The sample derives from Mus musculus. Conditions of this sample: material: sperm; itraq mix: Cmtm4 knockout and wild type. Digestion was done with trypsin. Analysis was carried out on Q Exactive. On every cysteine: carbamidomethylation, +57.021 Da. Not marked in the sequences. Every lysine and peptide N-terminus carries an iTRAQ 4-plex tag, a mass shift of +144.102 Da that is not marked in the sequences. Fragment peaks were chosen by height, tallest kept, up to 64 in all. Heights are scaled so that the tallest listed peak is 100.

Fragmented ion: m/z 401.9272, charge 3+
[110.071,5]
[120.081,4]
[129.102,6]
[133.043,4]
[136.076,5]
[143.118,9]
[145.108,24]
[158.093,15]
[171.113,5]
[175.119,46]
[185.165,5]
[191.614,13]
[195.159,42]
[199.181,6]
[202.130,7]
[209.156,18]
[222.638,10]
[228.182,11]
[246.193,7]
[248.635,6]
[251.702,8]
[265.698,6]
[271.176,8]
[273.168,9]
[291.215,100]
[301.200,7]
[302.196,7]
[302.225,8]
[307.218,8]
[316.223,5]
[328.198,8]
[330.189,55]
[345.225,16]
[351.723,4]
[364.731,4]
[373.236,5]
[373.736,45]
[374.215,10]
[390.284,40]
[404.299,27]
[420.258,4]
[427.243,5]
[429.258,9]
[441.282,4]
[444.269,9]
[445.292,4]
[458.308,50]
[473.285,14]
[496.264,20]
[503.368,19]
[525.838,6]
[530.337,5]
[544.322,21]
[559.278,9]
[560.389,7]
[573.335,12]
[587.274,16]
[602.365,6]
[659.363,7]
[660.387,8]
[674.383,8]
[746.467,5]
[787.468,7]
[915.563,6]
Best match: KLTDIGIR
Probability correct: 0.99
Other possibilities: n/a
PTMs: only the fixed ones
Monoisotopic mass: 1202.7590 Da
Mass error: +0.6 ppm
Bond coverage: 6 of 7
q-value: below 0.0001
Protein match: Long-chain specific acyl-CoA dehydrogenase, mitochondrial (Acadl, A0A0R4J083)
Neutral mass: 1202.760 Da
Residues whose order the peaks leave open: G6-I7
Fragment assignments:
145.11	tag ion
158.09	y_1-NH3
175.12	y_1
209.16	b_1++
265.70	b_2++
271.18	y_2-NH3
307.22	b_3-H2O++
316.22	b_3++
328.20	y_3-NH3
345.23	y_3
364.73	b_4-H2O++
373.74	b_4++
441.28	y_4-NH3
458.31	y_4
573.34	y_5
674.38	y_6
746.47	b_4
787.47	y_7